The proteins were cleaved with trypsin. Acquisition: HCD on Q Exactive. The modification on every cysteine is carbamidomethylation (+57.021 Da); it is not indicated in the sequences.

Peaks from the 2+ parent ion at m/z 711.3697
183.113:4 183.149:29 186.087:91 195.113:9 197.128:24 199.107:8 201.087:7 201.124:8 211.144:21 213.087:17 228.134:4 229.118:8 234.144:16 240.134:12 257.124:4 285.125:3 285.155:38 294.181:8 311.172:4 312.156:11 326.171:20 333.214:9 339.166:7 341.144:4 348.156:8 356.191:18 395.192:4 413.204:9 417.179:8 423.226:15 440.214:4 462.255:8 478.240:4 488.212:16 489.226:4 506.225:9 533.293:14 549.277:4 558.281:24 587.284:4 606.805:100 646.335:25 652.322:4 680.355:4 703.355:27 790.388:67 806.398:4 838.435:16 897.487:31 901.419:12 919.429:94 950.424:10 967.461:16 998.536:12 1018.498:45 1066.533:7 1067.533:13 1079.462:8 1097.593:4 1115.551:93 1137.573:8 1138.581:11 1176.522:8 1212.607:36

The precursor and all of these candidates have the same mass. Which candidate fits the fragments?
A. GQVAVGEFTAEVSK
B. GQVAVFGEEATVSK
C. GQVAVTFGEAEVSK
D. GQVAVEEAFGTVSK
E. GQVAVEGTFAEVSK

Chosen: E (GQVAVEGTFAEVSK). Matched b and y ions per candidate: 10 for A, 8 for B, 10 for C, 9 for D and 12 for E.

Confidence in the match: 99%
Matched peaks: 234.144 y2 | 333.214 y3 | 462.255 y4 | 533.293 y5 | 680.355 y6 | 838.435 y8 | 967.461 y9 | 1066.533 y10 | 1137.573 y11 | 186.087 b2 | 285.155 b3 | 356.191 b4 | 339.166 b4-NH3 | 348.156 int. FAE | 1138.581 y11 isotope
Looks chimeric with: PLPPVESGPAAMTR (2+, m/z 711.88): 211.144 b2 | 478.240 y4 | 549.277 y5 | 646.335 y6 | 703.355 y7 | 790.388 y8 | 919.429 y9 | 1018.498 y10 | 1115.551 y11 | 1212.607 y12